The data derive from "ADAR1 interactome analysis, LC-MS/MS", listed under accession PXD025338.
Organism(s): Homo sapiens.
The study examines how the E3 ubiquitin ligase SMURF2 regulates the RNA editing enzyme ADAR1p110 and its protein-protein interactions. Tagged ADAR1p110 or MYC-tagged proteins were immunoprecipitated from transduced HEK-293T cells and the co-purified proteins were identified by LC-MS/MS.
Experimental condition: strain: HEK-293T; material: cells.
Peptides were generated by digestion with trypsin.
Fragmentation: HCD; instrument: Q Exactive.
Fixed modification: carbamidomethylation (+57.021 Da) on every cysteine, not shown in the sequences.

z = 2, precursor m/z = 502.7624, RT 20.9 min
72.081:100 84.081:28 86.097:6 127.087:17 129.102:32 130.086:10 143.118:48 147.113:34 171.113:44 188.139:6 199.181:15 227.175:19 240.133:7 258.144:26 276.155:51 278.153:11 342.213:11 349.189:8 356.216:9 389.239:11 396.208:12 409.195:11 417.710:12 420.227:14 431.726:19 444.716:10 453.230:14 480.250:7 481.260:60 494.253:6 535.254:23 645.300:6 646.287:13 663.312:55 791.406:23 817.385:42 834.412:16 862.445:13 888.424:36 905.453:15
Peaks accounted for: 72.081: V immonium | 84.081: K-NH3 immonium | 129.102: y1-H2O | 130.086: y1-NH3 | 143.118: a2 | 147.113: y1 | 171.113: b2 | 278.153: y2 | 342.213: b3 | 349.189: y3 | 409.195: y7-NH3 2+ | 417.710: y7 2+ | 420.227: y4 | 444.716: y8-NH3 2+ | 453.230: y8 2+ | 494.253: precursor-NH3 2+ | 535.254: y5 | 645.300: y6-H2O | 646.287: y6-NH3 | 663.312: y6 | 817.385: y7-NH3 | 834.412: y7 | 888.424: y8-NH3 | 905.453: y8
Sequence: VAK[Carbamyl]QDAAMK
Confidence in the match: 0.90
Mass error: -1.8 ppm | Intensity explained: 67% | Bond coverage: 8 of 8 | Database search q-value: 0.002 | Organism: Homo sapiens | Neutral mass: 1003.510 Da | Residues whose order the peaks leave open: none